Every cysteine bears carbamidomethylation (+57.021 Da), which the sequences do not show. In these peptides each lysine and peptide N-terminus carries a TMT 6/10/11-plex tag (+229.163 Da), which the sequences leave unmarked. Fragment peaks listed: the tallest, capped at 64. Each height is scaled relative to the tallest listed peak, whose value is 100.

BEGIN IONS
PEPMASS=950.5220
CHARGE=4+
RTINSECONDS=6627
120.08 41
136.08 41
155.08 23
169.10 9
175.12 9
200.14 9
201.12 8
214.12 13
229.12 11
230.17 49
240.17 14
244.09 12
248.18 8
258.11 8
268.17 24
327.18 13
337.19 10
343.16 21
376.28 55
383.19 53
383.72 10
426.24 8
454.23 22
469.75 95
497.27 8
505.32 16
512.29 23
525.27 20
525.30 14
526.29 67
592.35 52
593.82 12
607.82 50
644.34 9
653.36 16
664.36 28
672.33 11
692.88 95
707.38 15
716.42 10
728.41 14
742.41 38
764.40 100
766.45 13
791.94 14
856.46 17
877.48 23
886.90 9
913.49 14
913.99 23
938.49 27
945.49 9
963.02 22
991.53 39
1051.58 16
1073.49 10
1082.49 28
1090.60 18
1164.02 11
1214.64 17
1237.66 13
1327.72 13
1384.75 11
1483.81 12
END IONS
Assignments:
120.08: immonium F
136.08: immonium Y
155.08: int PG
201.12: int DI-CO
214.12: int NV
229.12: int DI
230.17: whole tag
244.09: int EN
258.11: int DAA
268.17: int LPG
327.18: b4^2+
343.16: int VEN
376.28: y1
383.19: int PGID
383.72: b5^2+
454.23: int PGIDA
469.75: b7^2+
505.32: y2
525.27: int PGIDAA
525.30: b3
526.29: b8^2+
592.35: y3
607.82: b9^2+
653.36: b4
664.36: b10^2+
692.88: b11^2+
707.38: y4
742.41: b12^2+
764.40: y5
766.45: b5
791.94: b13^2+
856.46: b14^2+
877.48: y6
913.49: b15^2+
913.99: b15^2+ iso1
938.49: b7
963.02: b16^2+
991.53: y7
1051.58: b8
1090.60: y8
1214.64: b9
1237.66: y9
1327.72: b10
1384.75: b11
1483.81: b12
What it could be:
1) GTHQIGDIYLGVVENVLPGIDAAFVNIGDSEK	90%
Mods: only the fixed ones | Formula: C165[13C]8H274N40[15N]2O53 | Calculated monoisotopic mass: 3798.0246 Da | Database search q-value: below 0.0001 | Observed mass: 3798.059 Da | Order not fixed by the main ion series: G1-H3, G6-D7, L17-A23

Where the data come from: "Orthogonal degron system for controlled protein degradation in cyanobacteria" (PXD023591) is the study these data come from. Sample: Synechococcus elongatus PCC 7942 = FACHB-805. The study installs and optimizes an orthogonal degron system for inducible, controlled protein degradation in the cyanobacterium Synechococcus elongatus PCC 7942. Proteome-wide effects were assessed by TMT-labelled quantitative proteomics comparing uninduced cultures with cultures induced for 2 h and 4 h, three replicates each, all multiplexed in one run. Sample conditions: strain: PCC 7942; method: TMT labelling, nanoLC-MS/MS Q Exactive HF-X, HCD DDA; mixed conditions: uninduced, 2 h induced, 4 h induced degron system (3 replicates each). Protease used: trypsin.